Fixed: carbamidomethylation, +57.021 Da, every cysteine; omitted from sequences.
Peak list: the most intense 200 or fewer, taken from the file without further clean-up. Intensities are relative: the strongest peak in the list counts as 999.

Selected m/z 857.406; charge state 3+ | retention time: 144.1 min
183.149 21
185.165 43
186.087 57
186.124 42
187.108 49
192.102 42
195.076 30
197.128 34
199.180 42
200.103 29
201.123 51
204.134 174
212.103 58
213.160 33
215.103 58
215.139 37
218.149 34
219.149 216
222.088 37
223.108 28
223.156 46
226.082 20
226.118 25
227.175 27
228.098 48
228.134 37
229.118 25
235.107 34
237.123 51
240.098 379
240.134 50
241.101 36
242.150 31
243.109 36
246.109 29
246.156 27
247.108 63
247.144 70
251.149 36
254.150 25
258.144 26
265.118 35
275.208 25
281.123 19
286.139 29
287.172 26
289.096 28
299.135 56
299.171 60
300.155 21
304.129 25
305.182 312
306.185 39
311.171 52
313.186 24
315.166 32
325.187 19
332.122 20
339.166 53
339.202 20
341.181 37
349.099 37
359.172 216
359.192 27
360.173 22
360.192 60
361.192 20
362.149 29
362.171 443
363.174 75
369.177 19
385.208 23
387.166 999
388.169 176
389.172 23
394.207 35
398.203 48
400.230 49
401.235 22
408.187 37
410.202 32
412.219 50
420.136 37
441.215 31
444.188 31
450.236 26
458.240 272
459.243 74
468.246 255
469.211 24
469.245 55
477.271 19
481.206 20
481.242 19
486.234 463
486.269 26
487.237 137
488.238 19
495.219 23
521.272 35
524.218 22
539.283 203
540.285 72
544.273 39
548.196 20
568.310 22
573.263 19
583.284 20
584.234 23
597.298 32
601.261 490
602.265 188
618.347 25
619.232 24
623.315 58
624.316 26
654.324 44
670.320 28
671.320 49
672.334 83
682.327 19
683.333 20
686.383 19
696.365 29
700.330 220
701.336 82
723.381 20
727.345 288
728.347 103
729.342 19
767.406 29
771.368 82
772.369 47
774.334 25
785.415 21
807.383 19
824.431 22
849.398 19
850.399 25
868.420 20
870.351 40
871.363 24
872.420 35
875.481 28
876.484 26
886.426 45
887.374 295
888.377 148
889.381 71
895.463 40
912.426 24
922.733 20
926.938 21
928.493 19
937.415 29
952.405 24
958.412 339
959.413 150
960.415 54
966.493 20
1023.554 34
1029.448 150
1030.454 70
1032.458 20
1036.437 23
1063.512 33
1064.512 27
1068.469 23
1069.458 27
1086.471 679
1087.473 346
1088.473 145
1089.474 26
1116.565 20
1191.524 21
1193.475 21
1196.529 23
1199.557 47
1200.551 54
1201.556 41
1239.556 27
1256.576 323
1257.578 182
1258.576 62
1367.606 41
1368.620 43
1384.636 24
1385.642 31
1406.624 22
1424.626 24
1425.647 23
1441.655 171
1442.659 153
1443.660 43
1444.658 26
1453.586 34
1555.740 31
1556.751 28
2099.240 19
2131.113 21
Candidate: (pyro)-QQFVDVATGSLGQGLGAACGMAYTGK
Confidence: 0.99
Molecular formula: C110H172N30O37S2
Cleavages seen: 21 of 25
Neutral mass: 2569.196 Da
Stretches of unproven order: Q1-Q2, G9-L11, G25-K26
What each peak is: 186.087 (internal-GQ) | 186.124 (y2-H2O) | 187.108 (y2-NH3) | 200.103 (internal-GAA) | 201.123 (internal-SL) | 204.134 (y2) | 212.103 (a2) | 215.103 (internal-VD) | 219.149 (internal-FV-CO) | 222.088 (b2-H2O) | 228.098 (internal-TGS-H2O) | 228.134 (internal-GLG) | 235.107 (internal-AY) | 237.123 (internal-YT-CO) | 240.098 (b2) | 240.134 (internal-GSL-H2O) | 241.101 (b2+i) | 242.150 (internal-LGA) | 243.109 (internal-GQG) | 246.109 (internal-TGS) | 247.108 (internal-YT-H2O) | 247.144 (internal-FV) | 258.144 (internal-GSL) | 265.118 (internal-YT) | 286.139 (internal-DVA) | 287.172 (y3-H2O) | 289.096 (internal-ACG) | 299.171 (internal-LGQ) | 305.182 (y3) | 306.185 (y3+i) | 313.186 (internal-LGAA) | 315.166 (internal-GSLG) | 349.099 (internal-CGM) | 359.172 (a3) | 359.192 (internal-TGSL) | 360.173 (a3+i) | 362.171 (internal-FVD) | 363.174 (internal-FVD+i) | 385.208 (internal-VDVA) | 387.166 (b3) | 388.169 (b3+i) | 389.172 (b3+2i) | 420.136 (internal-ACGM) | 444.188 (y8^2) | 450.236 (y4-H2O) | 458.240 (a4) | 459.243 (a4+i) | 468.246 (y4) | 469.211 (b4-NH3) | 469.245 (y4+i) | 486.234 (b4) | 487.237 (b4+i) | 488.238 (b4+2i) | 521.272 (y5-H2O) | 539.283 (y5) | 540.285 (y5+i) | 573.263 (a5) | 584.234 (b5-NH3) | 601.261 (b5) | 602.265 (b5+i) | 670.320 (y6) | 672.334 (a6) | 700.330 (b6) | 701.336 (b6+i) | 727.345 (y7) | 728.347 (y7+i) | 771.368 (b7) | 772.369 (b7+i) | 870.351 (y8-NH3) | 872.420 (b8) | 887.374 (y8) | 888.377 (y8+i) | 889.381 (y8+2i) | 926.938 (y20-H2O^2) | 958.412 (y9) | 959.413 (y9+i) | 960.415 (y9+2i) | 1029.448 (y10) | 1030.454 (y10+i) | 1068.469 (y11-H2O) | 1086.471 (y11) | 1087.473 (y11+i) | 1088.473 (y11+2i) | 1089.474 (y11+3i) | 1199.557 (y12) | 1200.551 (y12+i) | 1201.556 (y12+2i) | 1239.556 (y13-NH3) | 1256.576 (y13) | 1257.578 (y13+i) | 1258.576 (y13+2i) | 1367.606 (y14-NH3) | 1368.620 (y14-NH3+i) | 1384.636 (y14) | 1385.642 (y14+i) | 1424.626 (y15-NH3) | 1441.655 (y15) | 1442.659 (y15+i) | 1443.660 (y15+2i) | 1444.658 (y15+3i)

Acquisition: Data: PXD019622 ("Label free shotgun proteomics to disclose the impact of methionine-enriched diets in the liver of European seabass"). Taxonomy: Dicentrarchus labrax. The sample: material: liver; time: 85 days of feeding. Proteins were subjected to digestion with trypsin. The measurements were made on Q Exactive.